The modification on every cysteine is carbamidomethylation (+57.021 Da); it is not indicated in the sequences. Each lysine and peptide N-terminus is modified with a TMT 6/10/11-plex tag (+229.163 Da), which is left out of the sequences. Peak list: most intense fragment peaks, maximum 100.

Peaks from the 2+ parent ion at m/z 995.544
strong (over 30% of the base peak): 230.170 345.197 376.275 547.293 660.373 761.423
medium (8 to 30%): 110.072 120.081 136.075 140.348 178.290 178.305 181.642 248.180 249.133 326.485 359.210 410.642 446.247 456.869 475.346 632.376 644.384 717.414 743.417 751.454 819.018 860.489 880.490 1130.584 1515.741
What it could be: {"ESTITVSYEEFVK": "secure, 99%"}
Mods: only the fixed ones
Molecular formula: C85[13C]8H146N16[15N]2O29
Share of listed intensity explained: 70%
Backbone bonds with an ion: 10 of 12
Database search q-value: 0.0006
Organism: Mus musculus
Residues the ladder does not order: S7-Y8, E10-F11
Peak annotations: 230.170 [tag ion], 376.275 [y1], 761.423 [b5], 547.293 [b3], 660.373 [b4], 446.247 [b2], 1130.584 [y7], 359.210 [b1], 751.454 [y4], 475.346 [y2], 632.376 [a4], 743.417 [b5-H2O], 1515.741 [b11], 880.490 [y5], 860.489 [b6], 136.075 [imm Y], 120.081 [imm F]

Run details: Species in the dataset: Homo sapiens and Mus musculus. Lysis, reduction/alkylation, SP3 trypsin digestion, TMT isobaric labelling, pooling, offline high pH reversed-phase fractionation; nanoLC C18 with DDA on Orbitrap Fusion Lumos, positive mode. Digested with trypsin. Ion dissociation was performed by HCD.